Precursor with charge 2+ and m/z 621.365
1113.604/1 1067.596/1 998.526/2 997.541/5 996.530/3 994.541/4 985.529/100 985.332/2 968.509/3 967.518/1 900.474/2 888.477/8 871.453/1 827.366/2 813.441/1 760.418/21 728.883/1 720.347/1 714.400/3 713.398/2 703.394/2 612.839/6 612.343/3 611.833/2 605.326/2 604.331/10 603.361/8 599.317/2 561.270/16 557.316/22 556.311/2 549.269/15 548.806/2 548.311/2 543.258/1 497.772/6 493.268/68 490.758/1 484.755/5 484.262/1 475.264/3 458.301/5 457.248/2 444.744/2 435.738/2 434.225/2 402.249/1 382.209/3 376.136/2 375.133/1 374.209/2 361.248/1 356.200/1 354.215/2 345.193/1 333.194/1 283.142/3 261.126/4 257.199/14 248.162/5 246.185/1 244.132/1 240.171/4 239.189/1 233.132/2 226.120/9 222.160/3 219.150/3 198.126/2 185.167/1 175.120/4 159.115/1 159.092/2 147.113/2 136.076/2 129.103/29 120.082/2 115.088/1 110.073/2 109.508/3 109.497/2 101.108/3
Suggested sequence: KKPQGVGLMQR, 0.99
PTMs: none; Elemental formula: C53H96N18O14S; Theoretical neutral mass: 1240.7074 Da; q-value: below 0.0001; Protein: Lipoprotein, putative (DVU_0290, Q72FC4); Organism: Nitratidesulfovibrio vulgaris; Order not fixed by the main ion series: G7-L8, M9-Q10
Marked peaks:
101.108  a1
175.120  y1
198.126  internal-PQ-CO
226.120  internal-PQ
239.189  b2-H2O
240.171  b2-NH3
257.199  b2
283.142  internal-PQG
354.215  internal-KPQ
382.209  internal-PQGV
434.225  y3
444.744  y8^2
484.755  y9-NH3^2
493.268  y9^2
548.806  y10-NH3^2
557.316  y10^2
604.331  y5
703.394  y6
760.418  y7
871.453  y8-NH3
888.477  y8
968.509  y9-NH3
985.529  y9

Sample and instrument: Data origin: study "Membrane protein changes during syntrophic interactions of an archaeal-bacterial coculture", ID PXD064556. Organisms in this study: Nitratidesulfovibrio vulgaris str. Hildenborough and Methanococcus maripaludis S2. Recorded for this sample: material: whole cells; medium: CCMA medium, anaerobic, 37 °C; time: stationary phase. Protease: trypsin. Acquisition details: instrument Orbitrap Exploris 480, fragmentation HCD.